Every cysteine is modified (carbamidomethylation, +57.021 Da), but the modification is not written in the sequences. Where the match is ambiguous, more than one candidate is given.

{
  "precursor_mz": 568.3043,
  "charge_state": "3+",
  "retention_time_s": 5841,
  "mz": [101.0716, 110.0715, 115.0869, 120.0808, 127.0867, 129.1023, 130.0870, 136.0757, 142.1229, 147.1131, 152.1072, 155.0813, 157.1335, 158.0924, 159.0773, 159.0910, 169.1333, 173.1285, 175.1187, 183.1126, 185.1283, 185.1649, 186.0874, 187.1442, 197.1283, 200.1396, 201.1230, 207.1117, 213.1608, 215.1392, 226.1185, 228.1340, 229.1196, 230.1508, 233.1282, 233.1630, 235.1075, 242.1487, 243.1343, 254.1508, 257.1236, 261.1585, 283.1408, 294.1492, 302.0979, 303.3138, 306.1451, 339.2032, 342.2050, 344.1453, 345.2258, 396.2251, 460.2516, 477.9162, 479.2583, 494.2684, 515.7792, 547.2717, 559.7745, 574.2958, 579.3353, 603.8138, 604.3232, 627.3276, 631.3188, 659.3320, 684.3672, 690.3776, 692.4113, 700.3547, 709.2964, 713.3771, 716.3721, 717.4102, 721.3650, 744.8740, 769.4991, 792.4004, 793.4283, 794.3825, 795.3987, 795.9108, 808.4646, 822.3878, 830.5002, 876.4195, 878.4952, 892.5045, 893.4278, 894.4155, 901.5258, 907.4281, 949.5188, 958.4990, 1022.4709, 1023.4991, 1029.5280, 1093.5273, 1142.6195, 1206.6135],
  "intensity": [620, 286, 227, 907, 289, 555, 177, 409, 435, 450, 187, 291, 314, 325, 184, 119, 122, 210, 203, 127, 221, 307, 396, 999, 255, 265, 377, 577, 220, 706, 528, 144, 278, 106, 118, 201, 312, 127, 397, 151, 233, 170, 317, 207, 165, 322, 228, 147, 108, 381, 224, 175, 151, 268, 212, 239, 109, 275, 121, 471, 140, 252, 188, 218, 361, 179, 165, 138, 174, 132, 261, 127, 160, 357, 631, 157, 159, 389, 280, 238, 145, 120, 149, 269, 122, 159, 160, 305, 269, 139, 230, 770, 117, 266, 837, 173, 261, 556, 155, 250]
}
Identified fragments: 147.1131 y(1) +K, 294.1492 y(2) +M(ox), 494.2684 y(4) +SL, 631.3188 y(5) +H, 794.3825 y(6) +Y, 1093.5273 y(9) +ADL, 547.2717 y(9)(2+), 1206.6135 y(10) +L, 603.8138 y(10)(2+), 716.3721 y(12)(2+) +PQ, 477.9162 y(12)(3+), 744.8740 y(13)(2+) +G, 795.3987 y(14)(2+) +T, 215.1392 b(2) +LT, 129.1023 y(1)-H2O, 130.0870 y(1)-NH3, 230.1508 y(2)-CH4SO, 958.4990 y(8)-CH4SO, 1142.6195 y(10)-CH4SO, 659.3320 y(11)-NH3(2+), 684.3672 y(12)-CH4SO(2+), 197.1283 b(2)-H2O, 254.1508 b(3)-H2O, 479.2583 b(5)-H2O, 187.1442 a(2), 283.1408 int. GPQ, 339.2032 int. PQL, 396.2251 int. GPQL, 101.0716 imm. Q, 110.0715 imm. H, 136.0757 imm. Y
Likeliest peptide: LTGPQLADLYHSLM(ox)K
Probability correct: 90%
Calculated mass: 1701.8760 Da | Share of listed intensity explained: 34% | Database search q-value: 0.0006 | Organism: Saccharomyces cerevisiae | Order taken from the database: P4-Q5, A7-L9, S12-L13

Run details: The sample was digested using trypsin. Fragmentation method: HCD.